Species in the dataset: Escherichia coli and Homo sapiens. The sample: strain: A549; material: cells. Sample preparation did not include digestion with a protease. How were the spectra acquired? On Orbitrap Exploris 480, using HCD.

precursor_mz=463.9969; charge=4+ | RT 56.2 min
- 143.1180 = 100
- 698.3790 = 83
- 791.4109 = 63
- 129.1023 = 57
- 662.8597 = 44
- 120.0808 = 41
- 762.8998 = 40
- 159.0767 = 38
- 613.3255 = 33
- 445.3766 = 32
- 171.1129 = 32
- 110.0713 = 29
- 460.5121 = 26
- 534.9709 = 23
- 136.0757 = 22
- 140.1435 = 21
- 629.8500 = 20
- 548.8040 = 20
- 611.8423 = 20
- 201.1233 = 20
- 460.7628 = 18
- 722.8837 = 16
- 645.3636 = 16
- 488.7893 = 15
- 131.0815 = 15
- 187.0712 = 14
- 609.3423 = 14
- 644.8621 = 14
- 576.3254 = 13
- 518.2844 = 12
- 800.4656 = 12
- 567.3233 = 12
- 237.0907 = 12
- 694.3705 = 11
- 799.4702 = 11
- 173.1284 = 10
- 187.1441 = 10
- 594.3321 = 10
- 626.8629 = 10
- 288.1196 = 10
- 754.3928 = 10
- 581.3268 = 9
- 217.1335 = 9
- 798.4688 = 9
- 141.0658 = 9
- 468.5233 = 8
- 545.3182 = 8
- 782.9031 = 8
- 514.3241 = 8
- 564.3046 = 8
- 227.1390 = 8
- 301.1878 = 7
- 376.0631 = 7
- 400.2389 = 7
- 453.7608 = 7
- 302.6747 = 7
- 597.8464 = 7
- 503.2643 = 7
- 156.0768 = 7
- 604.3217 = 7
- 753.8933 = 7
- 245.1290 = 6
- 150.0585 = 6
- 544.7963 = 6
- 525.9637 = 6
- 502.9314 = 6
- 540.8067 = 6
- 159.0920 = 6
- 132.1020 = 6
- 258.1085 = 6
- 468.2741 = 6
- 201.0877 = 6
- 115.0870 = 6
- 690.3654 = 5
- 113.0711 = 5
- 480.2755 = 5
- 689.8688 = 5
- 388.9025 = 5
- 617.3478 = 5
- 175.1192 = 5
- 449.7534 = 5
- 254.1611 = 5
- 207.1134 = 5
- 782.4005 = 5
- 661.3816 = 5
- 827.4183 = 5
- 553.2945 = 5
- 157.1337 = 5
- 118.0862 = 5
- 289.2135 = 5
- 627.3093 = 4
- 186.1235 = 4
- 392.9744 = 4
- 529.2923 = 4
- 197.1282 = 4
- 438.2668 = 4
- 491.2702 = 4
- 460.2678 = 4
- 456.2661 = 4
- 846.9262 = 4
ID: AVTGEAVELRSLWREH, high, 99%
Elemental formula: C81H129N25O25 | Calculated monoisotopic mass: 1851.9591 Da | Matched intensity: 38% | Backbone bonds with an ion: 9 of 15 | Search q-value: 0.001 | Protein match: Prostamide/prostaglandin F synthase (PRXL2B, Q8TBF2) | Taxon: Homo sapiens | Order not shown by the fragments: A1-V2, L9-R10, S11-E15
Labelled peaks: [(156.0768, "y1"), (827.4183, "y6"), (548.8040, "y8++"), (613.3255, "y9++"), (662.8597, "y10++"), (698.3790, "y11++"), (762.8998, "y12++"), (791.4109, "y13++"), (171.1129, "b2"), (604.3217, "y9-H2O++"), (689.8688, "y11-NH3++"), (753.8933, "y12-H2O++"), (754.3928, "y12-NH3++"), (782.4005, "y13-H2O++"), (782.9031, "y13-NH3++"), (143.1180, "a2"), (258.1085, "internal GEA"), (288.1196, "internal TGE"), (110.0713, "Imm-H"), (159.0920, "Imm-W"), (690.3654, "y11-NH3++ isotope")]